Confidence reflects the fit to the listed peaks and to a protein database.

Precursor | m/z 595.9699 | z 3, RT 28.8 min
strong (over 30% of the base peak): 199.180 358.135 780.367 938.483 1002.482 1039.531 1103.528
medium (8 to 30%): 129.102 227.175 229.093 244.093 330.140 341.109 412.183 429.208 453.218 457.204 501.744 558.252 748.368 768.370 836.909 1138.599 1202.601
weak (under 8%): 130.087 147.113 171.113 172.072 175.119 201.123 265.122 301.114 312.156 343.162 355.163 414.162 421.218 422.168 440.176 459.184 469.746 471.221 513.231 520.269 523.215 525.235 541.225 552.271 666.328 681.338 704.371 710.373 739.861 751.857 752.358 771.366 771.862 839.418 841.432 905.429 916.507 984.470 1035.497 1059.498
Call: IIGGNEVTPHSRPYM(ox)V - 99%
Modified residues: oxidation on M15
Molecular formula: C78H124N22O24S
Monoisotopic mass: 1784.8880 Da
Error: -0.0 ppm
Source protein: Granzyme A (GZMA, P12544)
Location: 29-44
Protein's organism: Homo sapiens
Precursor neutral mass: 1784.888 Da
Assignments:
y2: 265.12
y4: 525.24
y5: 681.34
y6: 768.37
y7: 905.43
y7^2: 453.22
y8: 1002.48
y8^2: 501.74
y9: 1103.53
y9^2: 552.27
y10: 1202.60
y11^2: 666.33
y13^2: 751.86
y14^2: 780.37
y15^2: 836.91
b2: 227.18
y2-64: 201.12
y6-64: 704.37
y7-64: 841.43
y7-64^2: 421.22
y8-64: 938.48
y8-18: 984.47
y8-64^2: 469.75
y9-64: 1039.53
y9-64^2: 520.27
y10-64: 1138.60
y14-64^2: 748.37
y14-18^2: 771.37
a2: 199.18
IG internal: 171.11
GN internal: 172.07
GGN internal: 229.09
NE internal: 244.09
GNE internal: 301.11
NEV internal: 343.16
GGNE internal: 358.14
y13^2 M+1: 752.36
y14-18^2 M+1: 771.86

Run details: The sample analysed here came from Homo sapiens. Conditions of this sample: clinical group: histologically normal; time: adult; material: natural killer cells; extract: basic reversed-phase peptide fractionation; method: basic reversed-phase fractionation, LTQ Orbitrap Elite; fraction: 02. Fragmentation method: HCD.